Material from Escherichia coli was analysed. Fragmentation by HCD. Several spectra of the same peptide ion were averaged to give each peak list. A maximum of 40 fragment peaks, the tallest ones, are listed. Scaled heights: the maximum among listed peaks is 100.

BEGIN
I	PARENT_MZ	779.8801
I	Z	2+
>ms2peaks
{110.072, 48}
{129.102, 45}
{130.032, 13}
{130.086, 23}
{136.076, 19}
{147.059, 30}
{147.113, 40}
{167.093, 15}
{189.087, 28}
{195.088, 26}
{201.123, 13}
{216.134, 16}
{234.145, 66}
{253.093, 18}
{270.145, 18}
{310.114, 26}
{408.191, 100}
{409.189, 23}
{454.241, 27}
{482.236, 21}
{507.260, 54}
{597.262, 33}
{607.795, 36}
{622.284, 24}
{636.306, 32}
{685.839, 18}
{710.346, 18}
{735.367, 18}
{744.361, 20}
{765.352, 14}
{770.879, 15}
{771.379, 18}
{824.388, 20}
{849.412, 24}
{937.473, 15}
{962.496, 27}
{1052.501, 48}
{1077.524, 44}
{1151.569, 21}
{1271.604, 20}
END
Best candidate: STVGHDLNLDVC(pam)SK, probability 0.99
Calculated mass: 1557.7457 Da; Explained intensity: 92%; Taxon: Escherichia coli; Order not shown by the fragments: S1-T2
Identified fragments:
y3	408.19
y2	234.15
y4	507.26
b10	1052.50
H immonium	110.07
y1-H2O	129.10
y9	1077.52
y1	147.11
y10²⁺	607.80
b6	597.26
y11²⁺	636.31
b2	189.09
y8	962.50
a5	454.24
int. GH	195.09
int. GHD	310.11
y7	849.41
y5	622.28
y1-NH3	130.09
int. VGHD	409.19
b5	482.24
b11	1151.57
b8	824.39
y11	1271.60
precursor-H2O²⁺ iso1	771.38
int. HD	253.09
b7	710.35
y12²⁺	685.84
b3-H2O	270.15
y6	735.37
y2-H2O	216.13
b9	937.47
precursor-H2O²⁺	770.88
int. GH-CO	167.09
int. TV	201.12